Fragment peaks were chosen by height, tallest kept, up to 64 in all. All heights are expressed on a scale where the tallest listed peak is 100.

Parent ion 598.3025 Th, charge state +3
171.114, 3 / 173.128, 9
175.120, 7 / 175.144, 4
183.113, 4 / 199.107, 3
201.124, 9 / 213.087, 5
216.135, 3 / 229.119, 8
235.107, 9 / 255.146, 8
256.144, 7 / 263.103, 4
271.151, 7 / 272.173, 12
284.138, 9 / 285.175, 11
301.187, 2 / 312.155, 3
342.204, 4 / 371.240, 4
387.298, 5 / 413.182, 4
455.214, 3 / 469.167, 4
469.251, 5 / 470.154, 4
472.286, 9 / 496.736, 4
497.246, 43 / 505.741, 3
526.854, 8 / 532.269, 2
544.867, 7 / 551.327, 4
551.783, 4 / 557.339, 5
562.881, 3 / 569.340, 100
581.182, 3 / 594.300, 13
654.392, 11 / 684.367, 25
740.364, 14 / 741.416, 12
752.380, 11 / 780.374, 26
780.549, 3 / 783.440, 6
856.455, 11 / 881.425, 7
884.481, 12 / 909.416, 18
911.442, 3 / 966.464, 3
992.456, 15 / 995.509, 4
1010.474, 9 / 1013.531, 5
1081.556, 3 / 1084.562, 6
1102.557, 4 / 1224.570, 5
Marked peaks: {"y5": 569.340, "b4": 497.246, "b6": 780.374, "y6": 684.367, "b7": 909.416, "b8-H2O": 992.456, "b5": 594.300, "y8": 884.481, "y2": 272.173, "a6": 752.380, "y5++": 285.175, "y4": 472.286, "internal-TV": 201.124, "internal-PW": 284.138, "internal-TV-CO": 173.128, "b8": 1010.474, "y2-NH3": 255.146, "a7": 881.425, "internal-PW-CO": 256.144, "b2": 271.151, "y1": 175.120, "y7": 783.440, "b10": 1224.570, "internal-DP": 213.087, "a4": 469.251, "y9": 1013.531, "y9-H2O": 995.509, "y3": 371.240, "internal-TV-H2O": 183.113, "b8-H2O++": 496.736, "internal-EPW": 413.182, "y5-H2O": 551.327, "internal-VDP": 312.155, "b7++": 455.214, "internal-PT": 199.107, "b8++": 505.741, "internal-PT-CO": 171.114}
Best match: RNPEPWETVDPTVPR
Confidence: 0.99
Molecular formula: C79H121N23O25; Calculated monoisotopic mass: 1791.8904 Da; Mass error: -2.6 ppm; Intensity explained: 74%; Bonds covered: 12 of 14; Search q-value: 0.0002; Observed mass: 1791.886 Da

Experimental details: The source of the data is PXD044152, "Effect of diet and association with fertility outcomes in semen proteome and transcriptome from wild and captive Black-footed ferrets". This one is from Mustela nigripes. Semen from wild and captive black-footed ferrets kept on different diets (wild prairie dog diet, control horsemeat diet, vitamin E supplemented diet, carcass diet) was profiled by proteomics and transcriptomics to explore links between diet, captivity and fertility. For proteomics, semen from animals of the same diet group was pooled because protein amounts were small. Sample details: material: semen (pooled by diet group); method: C18 nanoLC 60 min, Orbitrap Exploris 480, data-dependent acquisition. The proteins had been digested by trypsin.